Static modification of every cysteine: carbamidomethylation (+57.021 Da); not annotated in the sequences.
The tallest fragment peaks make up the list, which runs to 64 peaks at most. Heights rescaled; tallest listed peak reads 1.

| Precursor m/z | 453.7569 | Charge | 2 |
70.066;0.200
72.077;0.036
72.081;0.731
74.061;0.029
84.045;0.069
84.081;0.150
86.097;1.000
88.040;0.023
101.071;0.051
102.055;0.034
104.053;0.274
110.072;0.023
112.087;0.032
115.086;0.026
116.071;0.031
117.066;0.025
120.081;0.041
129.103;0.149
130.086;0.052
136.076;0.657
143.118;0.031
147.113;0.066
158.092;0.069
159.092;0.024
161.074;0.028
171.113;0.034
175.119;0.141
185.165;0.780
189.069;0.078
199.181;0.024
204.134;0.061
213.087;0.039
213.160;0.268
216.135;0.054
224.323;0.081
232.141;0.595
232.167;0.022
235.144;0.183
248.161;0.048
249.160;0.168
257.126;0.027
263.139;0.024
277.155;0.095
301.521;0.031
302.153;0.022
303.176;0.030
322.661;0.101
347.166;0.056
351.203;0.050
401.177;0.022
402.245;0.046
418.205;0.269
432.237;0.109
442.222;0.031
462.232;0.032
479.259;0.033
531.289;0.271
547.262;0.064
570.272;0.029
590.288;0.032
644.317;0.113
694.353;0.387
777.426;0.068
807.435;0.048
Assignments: {"imm. V": 72.081, "imm. L/I": 86.097, "imm. D": 88.040, "imm. R-NH3": 112.087, "imm. Y": 136.076, "y1-NH3": 158.092, "y1": 175.119, "a2": 185.165, "b2": 213.160, "y2": 232.141, "LY-CO internal": 249.160, "LY internal": 277.155, "y3": 347.166, "y4-NH3": 401.177, "y4": 418.205, "y5": 531.289, "y6": 694.353, "y7": 807.435}
Proposed peptide: VLYLADGR
Est. probability: 0.99
Modifications: none; Monoisotopic mass: 905.4971 Da; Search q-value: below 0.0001; Taxon: Streptomyces peucetius; Residues whose order the peaks leave open: none

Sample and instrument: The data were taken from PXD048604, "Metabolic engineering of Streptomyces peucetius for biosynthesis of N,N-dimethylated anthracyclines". Species sampled: Streptomyces peucetius subsp. caesius. Proteins were cut into peptides with trypsin. The mass spectrometer used was Q Exactive HF, with HCD as the fragmentation method.